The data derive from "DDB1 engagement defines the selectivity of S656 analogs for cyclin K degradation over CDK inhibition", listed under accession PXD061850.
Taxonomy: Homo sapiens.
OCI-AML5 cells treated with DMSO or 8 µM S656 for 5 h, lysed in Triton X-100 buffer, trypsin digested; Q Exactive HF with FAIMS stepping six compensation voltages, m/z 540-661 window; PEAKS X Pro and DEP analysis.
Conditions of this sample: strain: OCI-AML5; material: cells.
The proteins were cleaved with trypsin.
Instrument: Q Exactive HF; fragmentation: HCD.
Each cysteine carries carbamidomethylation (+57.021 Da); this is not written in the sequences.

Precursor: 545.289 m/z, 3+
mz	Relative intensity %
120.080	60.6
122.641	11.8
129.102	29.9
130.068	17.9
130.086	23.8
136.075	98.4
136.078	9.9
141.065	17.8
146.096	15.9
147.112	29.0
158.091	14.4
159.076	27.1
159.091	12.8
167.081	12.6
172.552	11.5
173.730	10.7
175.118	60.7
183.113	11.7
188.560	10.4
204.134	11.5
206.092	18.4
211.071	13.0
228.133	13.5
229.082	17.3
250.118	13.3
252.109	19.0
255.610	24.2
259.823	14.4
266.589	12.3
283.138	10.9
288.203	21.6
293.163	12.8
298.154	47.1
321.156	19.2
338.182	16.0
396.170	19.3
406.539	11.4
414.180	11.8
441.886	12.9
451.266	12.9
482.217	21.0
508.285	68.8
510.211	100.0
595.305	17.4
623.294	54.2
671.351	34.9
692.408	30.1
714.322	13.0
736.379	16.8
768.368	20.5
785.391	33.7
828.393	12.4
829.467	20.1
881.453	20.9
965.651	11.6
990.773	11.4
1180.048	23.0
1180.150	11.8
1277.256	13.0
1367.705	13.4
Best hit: (+26)-MTHNLLLNYGLYR, 0.90
PTMs: an acetaldehyde adduct on the N-terminus | Share of listed intensity explained: 51% | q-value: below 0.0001 | Observed mass: 1632.845 Da | Order not shown by the fragments: M1-H3
Labelled peaks: 130.068 a1 | 136.075 Y immonium | 158.091 y1-NH3 | 175.118 y1 | 228.133 internal NL | 252.109 internal HN | 255.610 b4 2+ | 321.156 y2-NH3 | 338.182 y2 | 396.170 b3 | 451.266 y3 | 482.217 a4 | 508.285 y4 | 510.211 b4 | 595.305 a5 | 623.294 b5 | 671.351 y5 | 736.379 b6 | 768.368 y6-NH3 | 785.391 y6 | 881.453 y7-NH3